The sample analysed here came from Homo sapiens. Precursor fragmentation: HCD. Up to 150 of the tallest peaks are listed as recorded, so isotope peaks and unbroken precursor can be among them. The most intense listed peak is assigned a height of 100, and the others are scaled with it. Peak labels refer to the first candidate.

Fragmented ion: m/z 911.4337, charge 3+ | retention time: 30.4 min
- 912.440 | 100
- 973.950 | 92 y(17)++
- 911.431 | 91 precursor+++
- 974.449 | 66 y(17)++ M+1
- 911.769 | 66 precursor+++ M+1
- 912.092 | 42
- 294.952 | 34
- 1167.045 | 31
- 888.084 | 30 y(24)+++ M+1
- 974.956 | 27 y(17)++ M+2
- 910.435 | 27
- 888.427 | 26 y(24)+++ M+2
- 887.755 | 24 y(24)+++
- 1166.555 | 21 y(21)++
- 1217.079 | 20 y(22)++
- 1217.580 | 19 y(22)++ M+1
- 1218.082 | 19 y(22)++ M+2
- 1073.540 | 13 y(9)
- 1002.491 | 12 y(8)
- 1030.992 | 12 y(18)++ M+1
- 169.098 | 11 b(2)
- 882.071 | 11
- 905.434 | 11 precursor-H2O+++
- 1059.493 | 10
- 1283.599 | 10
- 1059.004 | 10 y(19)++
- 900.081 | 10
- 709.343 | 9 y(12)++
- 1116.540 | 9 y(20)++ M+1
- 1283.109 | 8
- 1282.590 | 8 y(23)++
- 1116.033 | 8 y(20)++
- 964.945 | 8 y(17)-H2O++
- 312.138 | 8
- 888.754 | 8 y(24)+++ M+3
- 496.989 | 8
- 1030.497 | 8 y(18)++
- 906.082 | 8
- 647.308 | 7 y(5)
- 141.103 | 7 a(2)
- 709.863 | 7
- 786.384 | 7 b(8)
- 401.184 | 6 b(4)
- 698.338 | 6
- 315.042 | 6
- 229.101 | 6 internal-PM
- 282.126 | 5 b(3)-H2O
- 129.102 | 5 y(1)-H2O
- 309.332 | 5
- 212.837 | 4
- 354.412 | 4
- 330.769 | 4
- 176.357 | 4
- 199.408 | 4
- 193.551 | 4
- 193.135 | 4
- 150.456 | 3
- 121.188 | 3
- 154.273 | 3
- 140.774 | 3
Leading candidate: APMTTNGLPESTDSKEANLQQNEEK - 90%
PTMs: none | Cleavages seen: 12 of 24 | Protein's organism: Homo sapiens | Observed mass: 2731.279 Da | Order not fixed by the main ion series: P9-D13, S14-E16, N18-Q20, Q21-K25